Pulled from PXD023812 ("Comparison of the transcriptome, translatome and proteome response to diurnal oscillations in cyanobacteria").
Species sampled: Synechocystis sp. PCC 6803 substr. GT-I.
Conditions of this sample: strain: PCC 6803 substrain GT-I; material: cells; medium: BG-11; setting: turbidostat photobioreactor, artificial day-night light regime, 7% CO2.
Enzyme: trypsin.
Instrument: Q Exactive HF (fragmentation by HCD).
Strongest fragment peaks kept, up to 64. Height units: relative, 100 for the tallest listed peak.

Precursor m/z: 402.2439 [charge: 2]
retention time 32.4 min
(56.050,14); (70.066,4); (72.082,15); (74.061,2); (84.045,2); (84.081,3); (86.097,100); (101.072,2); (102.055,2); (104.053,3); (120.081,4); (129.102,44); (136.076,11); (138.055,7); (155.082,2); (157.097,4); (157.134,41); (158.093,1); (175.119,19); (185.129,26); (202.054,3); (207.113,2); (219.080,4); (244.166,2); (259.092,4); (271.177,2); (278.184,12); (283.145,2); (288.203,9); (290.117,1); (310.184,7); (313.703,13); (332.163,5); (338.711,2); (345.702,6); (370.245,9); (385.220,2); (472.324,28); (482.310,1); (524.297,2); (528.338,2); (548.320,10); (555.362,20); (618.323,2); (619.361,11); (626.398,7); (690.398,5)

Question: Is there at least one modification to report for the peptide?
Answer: Reportable modification: yes; oxidation on M3.

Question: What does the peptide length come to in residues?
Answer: Its length is 7 residues.

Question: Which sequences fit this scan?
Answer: LAM[Oxidation]ALLR, 0.99

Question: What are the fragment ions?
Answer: 175.119 [y1] | 288.203 [y2] | 472.324 [y4] | 619.361 [y5] | 310.184 [y5^2] | 690.398 [y6] | 345.702 [y6^2] | 185.129 [b2] | 332.163 [b3] | 158.093 [y1-NH3] | 271.177 [y2-NH3] | 555.362 [y5-CH4SO] | 278.184 [y5-CH4SO^2] | 626.398 [y6-CH4SO] | 313.703 [y6-CH4SO^2] | 157.134 [a2] | 370.245 [parent-CH4SO^2] | 219.080 [internal AM[Oxidation]] | 290.117 [internal AM[Oxidation]A] | 86.097 [imm L/I] | 104.053 [imm M]

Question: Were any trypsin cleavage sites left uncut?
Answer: No.

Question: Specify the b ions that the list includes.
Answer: b2 and b3.